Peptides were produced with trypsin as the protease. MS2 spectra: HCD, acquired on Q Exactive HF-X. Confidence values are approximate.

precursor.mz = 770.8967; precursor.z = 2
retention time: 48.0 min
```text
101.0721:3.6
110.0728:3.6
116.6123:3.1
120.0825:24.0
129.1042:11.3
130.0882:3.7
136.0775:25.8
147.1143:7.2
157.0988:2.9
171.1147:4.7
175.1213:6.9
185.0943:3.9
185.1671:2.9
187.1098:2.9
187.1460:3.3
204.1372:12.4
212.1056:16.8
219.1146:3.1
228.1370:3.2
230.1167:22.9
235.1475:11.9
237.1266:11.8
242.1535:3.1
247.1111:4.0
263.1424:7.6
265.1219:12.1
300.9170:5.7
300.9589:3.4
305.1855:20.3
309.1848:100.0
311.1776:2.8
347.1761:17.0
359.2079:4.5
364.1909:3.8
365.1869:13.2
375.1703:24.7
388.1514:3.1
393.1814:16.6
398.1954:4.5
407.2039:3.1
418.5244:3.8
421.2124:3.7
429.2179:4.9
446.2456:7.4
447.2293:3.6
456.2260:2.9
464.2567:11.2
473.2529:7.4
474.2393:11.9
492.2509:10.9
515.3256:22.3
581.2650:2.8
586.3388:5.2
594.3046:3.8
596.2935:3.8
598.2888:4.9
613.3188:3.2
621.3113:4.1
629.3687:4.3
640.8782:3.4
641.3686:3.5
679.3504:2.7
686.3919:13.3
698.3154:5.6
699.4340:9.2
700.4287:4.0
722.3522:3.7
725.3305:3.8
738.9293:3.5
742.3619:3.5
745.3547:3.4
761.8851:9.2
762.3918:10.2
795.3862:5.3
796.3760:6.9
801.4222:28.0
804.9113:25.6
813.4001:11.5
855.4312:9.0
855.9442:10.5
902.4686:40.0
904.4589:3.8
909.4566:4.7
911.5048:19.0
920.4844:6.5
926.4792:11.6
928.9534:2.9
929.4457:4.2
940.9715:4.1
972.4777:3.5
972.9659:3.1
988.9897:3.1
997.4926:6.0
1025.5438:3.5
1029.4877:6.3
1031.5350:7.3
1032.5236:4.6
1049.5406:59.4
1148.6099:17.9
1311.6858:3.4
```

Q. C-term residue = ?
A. The residue is lysine (K).

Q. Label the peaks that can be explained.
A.
147.1143	y1
204.1372	y2
305.1855	y3
515.3256	y5
629.3687	y6
686.3919	y7
801.4222	y8
902.4686	y9
1049.5406	y10
1148.6099	y11
1311.6858	y12
230.1167	b3
393.1814	b4
492.2509	b5
129.1042	y1-H2O
130.0882	y1-NH3
187.1098	y2-NH3
1031.5350	y10-H2O
212.1056	b3-H2O
375.1703	b4-H2O
474.2393	b5-H2O
621.3113	b6-H2O
101.0721	a2
365.1869	a4
464.2567	a5
761.8851	p-H2O++
235.1475	YV-CO internal
237.1266	TY-CO internal
247.1111	TY-H2O internal
263.1424	YV internal
265.1219	TY internal
364.1909	TYV internal
388.1514	TN[Deamidated]GN internal
120.0825	F immonium
136.0775	Y immonium
762.3918	p-H2O++ isotope

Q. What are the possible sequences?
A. GATYVFTN[Deamidated]GNPITGK
Chance of being right: 0.99

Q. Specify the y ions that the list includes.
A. y1, y2, y3, y5, y6, y7, y8, y9, y10, y11 and y12.